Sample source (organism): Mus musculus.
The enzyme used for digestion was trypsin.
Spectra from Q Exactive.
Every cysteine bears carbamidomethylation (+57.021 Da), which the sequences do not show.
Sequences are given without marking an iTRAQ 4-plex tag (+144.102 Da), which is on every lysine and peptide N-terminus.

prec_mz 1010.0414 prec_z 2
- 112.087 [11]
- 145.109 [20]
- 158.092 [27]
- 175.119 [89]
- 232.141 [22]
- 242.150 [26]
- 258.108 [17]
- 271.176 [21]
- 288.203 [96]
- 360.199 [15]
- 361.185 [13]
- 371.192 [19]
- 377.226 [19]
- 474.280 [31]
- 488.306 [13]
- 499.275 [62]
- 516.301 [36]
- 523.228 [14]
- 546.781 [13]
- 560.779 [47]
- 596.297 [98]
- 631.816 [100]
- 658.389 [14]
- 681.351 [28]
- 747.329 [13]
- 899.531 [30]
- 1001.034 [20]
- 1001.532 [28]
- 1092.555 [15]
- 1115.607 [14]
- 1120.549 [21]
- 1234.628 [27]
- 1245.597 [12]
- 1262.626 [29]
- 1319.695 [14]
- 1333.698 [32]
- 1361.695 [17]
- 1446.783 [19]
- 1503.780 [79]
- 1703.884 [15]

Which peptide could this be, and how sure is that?
- SQRPSGFSEAAVLQEIR (secure)

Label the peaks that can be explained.
| m/z | ion |
|---|---|
| 112.087 | immonium R-NH3 |
| 145.109 | tag ion |
| 158.092 | y1-NH3 |
| 175.119 | y1 |
| 232.141 | b1 |
| 242.150 | internal LQ |
| 258.108 | internal QE |
| 271.176 | y2-NH3 |
| 288.203 | y2 |
| 360.199 | b2 |
| 371.192 | internal LQE |
| 488.306 | a3 |
| 499.275 | b3-NH3 |
| 516.301 | b3 |
| 560.779 | b9++ |
| 596.297 | b10++ |
| 631.816 | b11++ |
| 658.389 | y5 |
| 681.351 | b12++ |
| 899.531 | y8 |
| 1001.034 | p-H2O++ |
| 1001.532 | p-NH3++ |
| 1092.555 | a9 |
| 1115.607 | y10 |
| 1120.549 | b9 |
| 1234.628 | a11 |
| 1245.597 | b11-NH3 |
| 1262.626 | b11 |
| 1319.695 | y12 |
| 1333.698 | a12 |
| 1361.695 | b12 |
| 1503.780 | y14 |

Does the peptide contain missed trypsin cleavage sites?
No, none.